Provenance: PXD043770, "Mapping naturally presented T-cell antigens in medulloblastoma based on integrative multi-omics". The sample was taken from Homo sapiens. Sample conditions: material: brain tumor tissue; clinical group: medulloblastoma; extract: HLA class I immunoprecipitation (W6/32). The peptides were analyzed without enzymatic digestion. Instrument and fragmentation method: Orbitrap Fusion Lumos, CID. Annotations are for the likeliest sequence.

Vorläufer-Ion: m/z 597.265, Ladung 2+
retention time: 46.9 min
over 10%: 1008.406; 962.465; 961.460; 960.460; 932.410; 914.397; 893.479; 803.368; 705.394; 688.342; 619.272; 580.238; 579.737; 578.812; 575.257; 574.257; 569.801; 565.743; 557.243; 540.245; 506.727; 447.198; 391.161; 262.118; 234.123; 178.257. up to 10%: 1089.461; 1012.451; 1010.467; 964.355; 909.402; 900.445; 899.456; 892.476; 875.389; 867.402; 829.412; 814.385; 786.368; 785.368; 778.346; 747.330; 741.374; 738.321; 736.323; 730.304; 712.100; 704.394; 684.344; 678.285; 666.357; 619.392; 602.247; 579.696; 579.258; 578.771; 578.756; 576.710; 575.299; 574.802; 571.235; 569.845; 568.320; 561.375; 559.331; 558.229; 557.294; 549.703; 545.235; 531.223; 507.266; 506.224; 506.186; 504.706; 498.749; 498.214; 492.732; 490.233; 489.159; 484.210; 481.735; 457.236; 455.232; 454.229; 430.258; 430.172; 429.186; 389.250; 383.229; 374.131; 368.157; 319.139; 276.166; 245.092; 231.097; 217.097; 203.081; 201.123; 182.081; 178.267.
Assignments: 182.081 (y1 +Y), 319.139 (y2 +H), 447.198 (y3 +Q), 575.257 (y4 +Q), 688.342 (y5 +L), 803.368 (y6 +D), 932.410 (y7 +E), 540.245 (y8++ +F), 262.118 (b2 +NF), 391.161 (b3 +E), 506.186 (b4 +D), 619.272 (b5 +L), 747.330 (b6 +Q), 875.389 (b7 +Q), 1012.451 (b8 +H), 506.727 (b8++), 429.186 (y3-H2O), 430.172 (y3-NH3), 557.243 (y4-H2O), 558.229 (y4-NH3), 914.397 (y7-H2O), 245.092 (b2-NH3), 374.131 (b3-NH3), 489.159 (b4-NH3), 602.247 (b5-NH3), 730.304 (b6-NH3), 498.214 (b8-NH3++), 234.123 (a2), 507.266 (int LQQH)
Best match: NFEDLQQHY
Probability: 0.99
Runners-up: nothing close
Calculated mass: 1192.5149 Da
Bond coverage: 8 of 8
Organism: Homo sapiens
Observed mass: 1192.515 Da
Residues the ladder does not order: none